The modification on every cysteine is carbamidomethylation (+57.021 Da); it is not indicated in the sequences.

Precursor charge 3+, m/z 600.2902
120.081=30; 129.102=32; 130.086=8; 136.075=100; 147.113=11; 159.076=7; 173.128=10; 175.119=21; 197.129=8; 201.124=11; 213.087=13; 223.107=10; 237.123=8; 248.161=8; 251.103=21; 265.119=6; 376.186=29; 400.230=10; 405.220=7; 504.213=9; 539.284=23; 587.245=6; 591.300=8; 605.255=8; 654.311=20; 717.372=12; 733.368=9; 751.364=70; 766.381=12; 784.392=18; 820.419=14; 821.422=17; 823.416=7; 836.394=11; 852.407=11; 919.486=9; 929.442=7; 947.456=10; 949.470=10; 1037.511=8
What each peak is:
147.113 → y(1)
248.161 → y(2)
539.284 → y(4)
654.311 → y(5)
751.364 → y(6)
376.186 → y(6)++
852.407 → y(7)
784.392 → b(6)
947.456 → b(7)
129.102 → y(1)-H2O
130.086 → y(1)-NH3
766.381 → b(6)-H2O
929.442 → b(7)-H2O
251.103 → a(2)
213.087 → internal-PD
237.123 → internal-TY-CO
265.119 → internal-TY
504.213 → internal-PDYQ
605.255 → internal-PDYQT
136.075 → Y immonium
Peptide matches:
#1 DYKLTYYTPDYQTK (very strong, 99%)
Calculated mass: 1797.8461 Da
Precursor error: +1.5 ppm
Share of listed intensity explained: 65%
Backbone bonds with an ion: 7 of 13
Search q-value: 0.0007
Observed mass: 1797.849 Da
Residues the ladder does not order: D1-Y6, Y11-Q12

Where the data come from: The sample was taken from Lathyrus oleraceus. Sample details: material: chloroplast membrane fraction; extract: sucrose gradient membrane fraction, in-gel tryptic digest. Proteins were subjected to digestion with trypsin. These spectra were measured on Orbitrap Eclipse.